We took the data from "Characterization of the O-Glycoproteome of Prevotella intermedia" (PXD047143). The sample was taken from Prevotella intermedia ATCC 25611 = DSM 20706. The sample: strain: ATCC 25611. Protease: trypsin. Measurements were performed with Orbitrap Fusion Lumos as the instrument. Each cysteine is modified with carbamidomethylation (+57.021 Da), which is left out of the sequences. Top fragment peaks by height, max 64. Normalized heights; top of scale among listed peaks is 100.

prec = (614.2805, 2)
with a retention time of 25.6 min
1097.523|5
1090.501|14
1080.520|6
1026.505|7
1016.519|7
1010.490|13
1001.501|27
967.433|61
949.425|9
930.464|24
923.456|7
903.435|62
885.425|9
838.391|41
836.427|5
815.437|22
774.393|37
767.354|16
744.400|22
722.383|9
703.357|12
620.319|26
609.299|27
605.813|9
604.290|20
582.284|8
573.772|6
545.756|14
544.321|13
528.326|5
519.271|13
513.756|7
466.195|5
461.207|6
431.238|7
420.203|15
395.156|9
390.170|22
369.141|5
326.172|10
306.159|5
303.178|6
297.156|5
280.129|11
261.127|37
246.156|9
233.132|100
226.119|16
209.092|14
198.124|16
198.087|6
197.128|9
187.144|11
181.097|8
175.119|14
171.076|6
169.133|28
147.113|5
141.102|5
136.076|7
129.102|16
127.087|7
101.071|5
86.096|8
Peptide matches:
- M(ox)IEAM(ox)TVNMR, 99%
Calculated mass: 1226.5458 Da
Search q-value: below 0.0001
Neutral mass: 1226.546 Da
Fragment assignments: [(86.096, "imm. L/I"), (175.119, "y1"), (197.128, "b2-CH4SO"), (233.132, "a2"), (261.127, "b2"), (306.159, "y2"), (326.172, "b3-CH4SO"), (390.170, "b3"), (420.203, "y3"), (461.207, "b4"), (519.271, "y4"), (582.284, "precursor-CH4SO(2+)"), (620.319, "y5"), (703.357, "y6-CH4SO"), (767.354, "y6"), (774.393, "y7-CH4SO"), (838.391, "y7"), (903.435, "y8-CH4SO"), (949.425, "y8-H2O"), (967.433, "y8"), (1016.519, "y9-CH4SO"), (1080.520, "y9")]
Likely also present: QSSSNISFEAR/2 at m/z 613.29, with y2 246.156, y5 609.299, y6 722.383, y7 836.427, y8 923.456, y9 1010.490, y10 1097.523